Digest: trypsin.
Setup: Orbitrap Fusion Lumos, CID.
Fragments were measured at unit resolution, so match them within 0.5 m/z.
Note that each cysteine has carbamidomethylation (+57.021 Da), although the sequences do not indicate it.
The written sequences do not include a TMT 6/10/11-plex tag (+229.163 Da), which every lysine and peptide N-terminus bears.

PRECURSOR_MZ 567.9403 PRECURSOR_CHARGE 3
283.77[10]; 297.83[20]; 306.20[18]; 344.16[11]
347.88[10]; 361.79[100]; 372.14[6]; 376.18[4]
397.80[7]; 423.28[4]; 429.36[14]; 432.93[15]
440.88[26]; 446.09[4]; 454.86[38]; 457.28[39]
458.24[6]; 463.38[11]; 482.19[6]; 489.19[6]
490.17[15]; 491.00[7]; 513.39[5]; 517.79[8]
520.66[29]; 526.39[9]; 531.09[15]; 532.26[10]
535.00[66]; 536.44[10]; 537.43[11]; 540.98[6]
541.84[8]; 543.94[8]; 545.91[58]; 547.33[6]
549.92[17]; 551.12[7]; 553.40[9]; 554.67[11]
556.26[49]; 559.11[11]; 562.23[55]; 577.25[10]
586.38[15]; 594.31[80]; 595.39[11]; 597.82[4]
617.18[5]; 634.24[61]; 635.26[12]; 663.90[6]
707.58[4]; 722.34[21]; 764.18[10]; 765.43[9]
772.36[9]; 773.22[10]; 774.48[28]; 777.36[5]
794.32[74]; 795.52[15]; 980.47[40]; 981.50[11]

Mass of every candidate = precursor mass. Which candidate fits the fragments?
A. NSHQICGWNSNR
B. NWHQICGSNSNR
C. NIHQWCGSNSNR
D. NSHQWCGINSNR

Pick C, NIHQWCGSNSNR. Matched b and y ions by option: 7 for A, 15 for B, 20 for C and 7 for D.

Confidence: firm, 99%
Peaks accounted for: 376.18 y3, 490.17 y4, 577.25 y5, 634.24 y6, 794.32 y7, 397.80 y7^2, 980.47 y8, 554.67 y9^2, 344.16 b1, 457.28 b2, 594.31 b3, 297.83 b3^2, 722.34 b4, 361.79 b4^2, 454.86 b5^2, 535.00 b6^2, 663.90 b9^2, 707.58 b10^2, 764.18 b11^2, 617.18 y6-NH3, 597.82 b8-H2O^2, 562.23 precursor-H2O^3, 458.24 b2 isotope, 595.39 b3 isotope, 635.26 y6 isotope, 981.50 y8 isotope